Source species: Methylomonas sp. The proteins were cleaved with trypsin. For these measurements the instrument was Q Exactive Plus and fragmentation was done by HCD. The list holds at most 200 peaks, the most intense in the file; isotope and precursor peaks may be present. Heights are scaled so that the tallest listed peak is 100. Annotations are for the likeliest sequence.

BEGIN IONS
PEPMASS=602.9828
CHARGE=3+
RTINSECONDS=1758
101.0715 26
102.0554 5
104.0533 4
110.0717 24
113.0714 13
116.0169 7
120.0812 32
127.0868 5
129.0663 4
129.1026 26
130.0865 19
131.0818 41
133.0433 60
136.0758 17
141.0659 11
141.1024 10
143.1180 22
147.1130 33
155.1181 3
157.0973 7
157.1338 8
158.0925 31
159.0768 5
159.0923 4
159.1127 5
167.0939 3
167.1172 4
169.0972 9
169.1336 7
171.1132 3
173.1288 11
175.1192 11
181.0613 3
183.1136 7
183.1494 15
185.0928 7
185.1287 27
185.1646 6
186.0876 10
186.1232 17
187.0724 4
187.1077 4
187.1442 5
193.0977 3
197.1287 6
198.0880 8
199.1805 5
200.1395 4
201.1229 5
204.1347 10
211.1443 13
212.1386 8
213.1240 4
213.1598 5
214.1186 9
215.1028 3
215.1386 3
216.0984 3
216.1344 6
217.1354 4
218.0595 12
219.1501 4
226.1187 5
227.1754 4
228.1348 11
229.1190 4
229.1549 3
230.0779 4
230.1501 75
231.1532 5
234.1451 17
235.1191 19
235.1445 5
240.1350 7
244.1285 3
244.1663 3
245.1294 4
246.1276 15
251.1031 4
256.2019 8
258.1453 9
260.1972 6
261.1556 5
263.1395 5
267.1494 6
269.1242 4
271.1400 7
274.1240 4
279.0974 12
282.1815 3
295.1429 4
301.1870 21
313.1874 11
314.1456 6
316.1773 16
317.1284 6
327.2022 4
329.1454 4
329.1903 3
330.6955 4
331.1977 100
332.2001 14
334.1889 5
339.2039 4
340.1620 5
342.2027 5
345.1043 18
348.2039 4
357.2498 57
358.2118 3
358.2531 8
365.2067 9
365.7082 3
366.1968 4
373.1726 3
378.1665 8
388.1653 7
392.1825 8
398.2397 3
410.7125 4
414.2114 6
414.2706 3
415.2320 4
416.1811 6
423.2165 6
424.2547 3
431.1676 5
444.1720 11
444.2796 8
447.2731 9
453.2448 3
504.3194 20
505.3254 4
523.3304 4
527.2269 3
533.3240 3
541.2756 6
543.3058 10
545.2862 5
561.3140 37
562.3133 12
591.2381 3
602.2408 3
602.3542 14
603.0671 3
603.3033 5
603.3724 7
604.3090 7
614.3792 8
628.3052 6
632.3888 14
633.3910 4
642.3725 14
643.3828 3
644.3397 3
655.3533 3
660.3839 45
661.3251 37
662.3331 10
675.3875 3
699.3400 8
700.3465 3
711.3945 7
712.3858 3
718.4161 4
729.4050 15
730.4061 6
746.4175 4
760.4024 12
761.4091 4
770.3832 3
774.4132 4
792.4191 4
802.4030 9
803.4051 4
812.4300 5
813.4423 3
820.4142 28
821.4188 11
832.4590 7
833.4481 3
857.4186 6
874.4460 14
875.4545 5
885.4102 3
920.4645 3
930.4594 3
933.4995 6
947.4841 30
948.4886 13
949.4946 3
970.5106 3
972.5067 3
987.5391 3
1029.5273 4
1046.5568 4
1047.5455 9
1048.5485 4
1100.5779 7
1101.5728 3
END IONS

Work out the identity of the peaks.
147.11	y(1)+ +K
234.15	y(2)+ +S
331.20	y(3)+ +P
444.28	y(4)+ +I
760.40	y(7)+ +VGC(cam)
874.45	y(8)+ +N
987.54	y(9)+ +L
235.12	b(2)+ +HP
334.19	b(3)+ +V
447.27	b(4)+ +L
561.31	b(6)+ +GG
660.38	b(7)+ +V
330.70	b(7)++
820.41	b(8)+ +C(cam)
410.71	b(8)++
933.50	b(9)+ +L
1047.55	b(10)+ +N
129.10	y(1)-H2O+
130.09	y(1)-NH3+
216.13	y(2)-H2O+
313.19	y(3)-H2O+
157.10	y(3)-H2O++
857.42	y(8)-NH3+
970.51	y(9)-NH3+
316.18	b(3)-H2O+
543.31	b(6)-H2O+
642.37	b(7)-H2O+
802.40	b(8)-H2O+
1029.53	b(10)-H2O+
533.32	a(6)+
632.39	a(7)+
792.42	a(8)+
214.12	int(GGV)
228.13	int(LGG)
271.14	int(NVG)
317.13	int(GVC(cam))
327.20	int(LNV)
388.17	int(C(cam)LN)
424.25	int(PVLGG)
431.17	int(NVGC(cam))
110.07	imm H
133.04	imm C(cam)
332.20	y(3)+ isotope
562.31	b(6)+ isotope
633.39	a(7)+ isotope
761.41	y(7)+ isotope
803.41	b(8)-H2O+ isotope
821.42	b(8)+ isotope
875.45	y(8)+ isotope
1048.55	b(10)+ isotope

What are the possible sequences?
HPVLGGVC(cam)LNVGC(cam)IPSK, near certain

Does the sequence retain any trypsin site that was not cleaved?
No, none.

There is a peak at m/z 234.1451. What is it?
m/z 234.1451: y(2)+, the last 2 residues (SK), charge 1+.